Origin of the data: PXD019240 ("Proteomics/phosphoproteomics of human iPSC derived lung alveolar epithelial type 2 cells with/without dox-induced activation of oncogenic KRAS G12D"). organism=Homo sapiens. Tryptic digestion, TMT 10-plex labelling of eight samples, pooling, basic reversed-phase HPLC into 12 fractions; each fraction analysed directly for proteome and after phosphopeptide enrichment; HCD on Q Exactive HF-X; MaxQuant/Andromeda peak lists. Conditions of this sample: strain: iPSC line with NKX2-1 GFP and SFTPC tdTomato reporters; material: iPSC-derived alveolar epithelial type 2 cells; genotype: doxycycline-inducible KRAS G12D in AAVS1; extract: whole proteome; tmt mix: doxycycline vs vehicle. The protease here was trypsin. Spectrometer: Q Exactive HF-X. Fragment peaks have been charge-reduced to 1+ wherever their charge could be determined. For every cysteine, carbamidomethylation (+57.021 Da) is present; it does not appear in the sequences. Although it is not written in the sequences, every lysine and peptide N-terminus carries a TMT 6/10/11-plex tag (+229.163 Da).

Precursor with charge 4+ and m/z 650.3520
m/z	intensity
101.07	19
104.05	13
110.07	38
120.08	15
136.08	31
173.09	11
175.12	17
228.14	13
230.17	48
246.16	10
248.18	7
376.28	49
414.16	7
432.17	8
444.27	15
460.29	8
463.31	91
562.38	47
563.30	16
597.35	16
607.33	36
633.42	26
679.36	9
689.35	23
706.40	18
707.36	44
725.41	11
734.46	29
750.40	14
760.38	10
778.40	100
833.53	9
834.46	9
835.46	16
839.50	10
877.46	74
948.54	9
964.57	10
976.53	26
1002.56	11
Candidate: FADGSAVVQSGDTAVMVTAVSK, near certain, 99%
Calculated monoisotopic mass: 2597.3776 Da; Mass error: +0.5 ppm; Intensity explained: 72%; Cleavages seen: 12 of 21; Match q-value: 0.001; Protein match: Polyribonucleotide nucleotidyltransferase 1, mitochondrial (PNPT1, Q8TCS8); Location: 66-87; Species: Homo sapiens
Peak identities:
101.07  Imm-Q
104.05  Imm-M
120.08  Imm-F
173.09  int. TA
228.14  int. VQ
230.17  whole tag
376.28  y1
463.31  y2
562.38  y3
563.30  b3
633.42  y4
679.36  a5
689.35  b5-H2O
707.36  b5
734.46  y5
750.40  a6
760.38  b6-H2O
778.40  b6
833.53  y6
877.46  b7
948.54  a8
964.57  y7
976.53  b8